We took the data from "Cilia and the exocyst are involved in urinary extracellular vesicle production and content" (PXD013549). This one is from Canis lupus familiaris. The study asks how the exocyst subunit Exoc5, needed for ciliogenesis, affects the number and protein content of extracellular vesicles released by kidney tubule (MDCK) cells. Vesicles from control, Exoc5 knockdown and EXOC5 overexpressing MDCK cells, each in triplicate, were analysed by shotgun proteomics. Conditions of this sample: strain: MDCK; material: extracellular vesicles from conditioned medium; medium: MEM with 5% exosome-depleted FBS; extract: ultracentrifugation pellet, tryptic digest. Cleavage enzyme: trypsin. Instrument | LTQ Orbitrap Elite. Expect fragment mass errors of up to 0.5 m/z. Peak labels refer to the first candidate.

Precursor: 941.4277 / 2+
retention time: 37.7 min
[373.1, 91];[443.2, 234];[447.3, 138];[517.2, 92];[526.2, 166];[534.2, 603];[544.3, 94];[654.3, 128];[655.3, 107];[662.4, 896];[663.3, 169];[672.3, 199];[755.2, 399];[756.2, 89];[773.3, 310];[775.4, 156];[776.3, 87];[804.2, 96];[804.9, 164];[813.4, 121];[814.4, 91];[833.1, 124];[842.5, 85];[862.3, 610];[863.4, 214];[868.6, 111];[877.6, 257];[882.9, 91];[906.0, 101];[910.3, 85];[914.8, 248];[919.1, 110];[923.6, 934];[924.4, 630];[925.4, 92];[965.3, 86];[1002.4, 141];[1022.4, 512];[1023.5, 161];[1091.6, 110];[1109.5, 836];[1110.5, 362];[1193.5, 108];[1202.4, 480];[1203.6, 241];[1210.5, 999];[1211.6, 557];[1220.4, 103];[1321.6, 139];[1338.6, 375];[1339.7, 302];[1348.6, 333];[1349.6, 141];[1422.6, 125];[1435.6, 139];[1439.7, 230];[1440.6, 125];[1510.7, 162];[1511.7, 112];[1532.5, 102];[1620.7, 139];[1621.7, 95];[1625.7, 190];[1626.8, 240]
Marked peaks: 447.3 -> y4, 534.2 -> y5, 662.4 -> y6, 775.4 -> y7, 862.3 -> y8, 1022.4 -> y9, 1109.5 -> y10, 1210.5 -> y11, 1338.6 -> y12, 1439.7 -> y13, 1510.7 -> y14, 1625.7 -> y15, 813.4 -> y15++, 877.6 -> y16++, 443.2 -> b4, 544.3 -> b5, 672.3 -> b6, 773.3 -> b7, 1220.4 -> b11, 1348.6 -> b12, 1435.6 -> b13, 1620.7 -> b15, 517.2 -> y5-NH3, 1193.5 -> y11-NH3, 1321.6 -> y12-NH3, 1422.6 -> y13-NH3, 868.6 -> y16-H2O++, 526.2 -> b5-H2O, 654.3 -> b6-H2O, 1002.4 -> b9-H2O, 1202.4 -> b11-H2O, 663.3 -> y6 M+1, 776.3 -> y7 M+1, 863.4 -> y8 M+1, 1023.5 -> y9 M+1, 1110.5 -> y10 M+1, 1203.6 -> b11-H2O M+1, 1211.6 -> y11 M+1, 1339.7 -> y12 M+1, 1349.6 -> b12 M+1, 1440.6 -> y13 M+1, 1511.7 -> y14 M+1, 1621.7 -> b15 M+1
Best match: [+57.0215]-AQDATQTSC[+57.0215]SIQSNASR - low
Precursor neutral mass: 1880.841 Da